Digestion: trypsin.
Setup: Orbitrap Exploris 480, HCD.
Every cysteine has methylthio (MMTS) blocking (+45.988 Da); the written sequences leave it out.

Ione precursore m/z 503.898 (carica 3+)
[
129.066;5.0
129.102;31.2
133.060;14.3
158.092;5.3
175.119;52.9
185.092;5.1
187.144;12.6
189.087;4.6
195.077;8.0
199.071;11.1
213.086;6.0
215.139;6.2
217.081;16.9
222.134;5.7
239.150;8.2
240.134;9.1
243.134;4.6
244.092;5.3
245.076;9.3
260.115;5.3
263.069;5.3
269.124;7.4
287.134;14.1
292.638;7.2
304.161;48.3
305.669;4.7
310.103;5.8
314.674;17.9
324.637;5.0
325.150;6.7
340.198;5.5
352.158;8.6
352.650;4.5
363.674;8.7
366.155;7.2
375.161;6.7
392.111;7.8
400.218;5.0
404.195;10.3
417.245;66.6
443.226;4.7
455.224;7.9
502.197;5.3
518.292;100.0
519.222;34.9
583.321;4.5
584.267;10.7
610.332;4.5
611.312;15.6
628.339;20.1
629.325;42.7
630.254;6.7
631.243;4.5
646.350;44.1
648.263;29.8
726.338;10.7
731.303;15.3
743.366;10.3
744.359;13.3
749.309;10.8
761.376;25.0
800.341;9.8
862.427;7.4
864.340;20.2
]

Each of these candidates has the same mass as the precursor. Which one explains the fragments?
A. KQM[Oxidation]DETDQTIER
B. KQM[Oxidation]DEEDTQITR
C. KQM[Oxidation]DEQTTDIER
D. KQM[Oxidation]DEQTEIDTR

Result: A, KQM[Oxidation]DETDQTIER.

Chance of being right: 0.99
Peak assignments:
ion	m/z
y1-NH3	158.092
y1	175.119
internal TI-CO	187.144
internal TD-CO	189.087
internal TD-H2O	199.071
internal TI	215.139
internal TD	217.081
b2-H2O	239.150
b2-NH3	240.134
internal IE	243.134
internal DQ	244.092
internal DE	245.076
b4++	260.115
internal M[Oxidation]D	263.069
y2-NH3	287.134
y2	304.161
y5-H2O++	314.674
b5++	324.637
b3-CH4SO	340.198
b6-H2O++	366.155
b6++	375.161
internal M[Oxidation]DE	392.111
y3-NH3	400.218
b3	404.195
y3	417.245
b4-CH4SO	455.224
b4-NH3	502.197
y4	518.292
b4	519.222
b5-CH4SO	584.267
y5-H2O	628.339
y5-NH3	629.325
b5-H2O	630.254
b5-NH3	631.243
y5	646.350
b5	648.263
b6-H2O	731.303
y6-H2O	743.366
b6	749.309
y6	761.376
b7-CH4SO	800.341
y7	862.427
b7	864.340